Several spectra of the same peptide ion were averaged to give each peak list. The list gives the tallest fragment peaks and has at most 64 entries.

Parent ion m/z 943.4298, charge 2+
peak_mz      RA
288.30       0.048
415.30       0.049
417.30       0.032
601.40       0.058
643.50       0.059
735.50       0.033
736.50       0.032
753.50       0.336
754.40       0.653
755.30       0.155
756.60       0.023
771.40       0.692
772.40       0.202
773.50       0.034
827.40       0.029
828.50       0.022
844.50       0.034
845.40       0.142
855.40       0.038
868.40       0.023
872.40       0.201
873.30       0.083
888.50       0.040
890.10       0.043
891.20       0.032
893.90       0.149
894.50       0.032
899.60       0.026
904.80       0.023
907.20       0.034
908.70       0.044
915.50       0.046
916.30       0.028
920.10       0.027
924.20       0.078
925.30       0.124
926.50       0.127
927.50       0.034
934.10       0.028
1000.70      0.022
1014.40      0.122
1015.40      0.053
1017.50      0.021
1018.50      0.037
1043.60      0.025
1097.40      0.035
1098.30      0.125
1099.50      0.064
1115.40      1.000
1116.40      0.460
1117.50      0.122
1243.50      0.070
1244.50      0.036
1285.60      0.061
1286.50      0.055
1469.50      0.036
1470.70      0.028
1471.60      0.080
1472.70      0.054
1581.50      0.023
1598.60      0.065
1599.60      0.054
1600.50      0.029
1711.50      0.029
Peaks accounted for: 288.30 = y2, 415.30 = b3, 417.30 = y3, 754.40 = y6-NH3, 755.30 = y6-NH3+i, 771.40 = y6, 772.40 = y6+i, 855.40 = b8-NH3, 868.40 = y7-H2O, 872.40 = b8, 873.30 = b8+i, 915.50 = a9, 925.30 = b9-H2O, 926.50 = y8-NH3 or b9-NH3, 1014.40 = y9, 1015.40 = y9+i, 1097.40 = b11-H2O, 1098.30 = b11-NH3, 1099.50 = b11-NH3+i, 1115.40 = b11, 1116.40 = b11+i, 1243.50 = b12, 1244.50 = b12+i, 1285.60 = y12, 1286.50 = y12+i, 1469.50 = b14, 1470.70 = b14+i, 1471.60 = y14, 1472.70 = y14+i, 1598.60 = b15, 1599.60 = b15+i
ID: REEGEAAEAGDQPEELR
Estimated confidence: 0.99
Modified residues: none
Monoisotopic mass: 1884.8450 Da
Residues the ladder does not order: R1-E3, G4-E5, A6-E8, A9-D11, P13-E14, L16-R17

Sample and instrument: Material from Rattus norvegicus was analysed. Fragmentation type: CID. Fragments were measured at unit resolution, so match them within 0.5 m/z.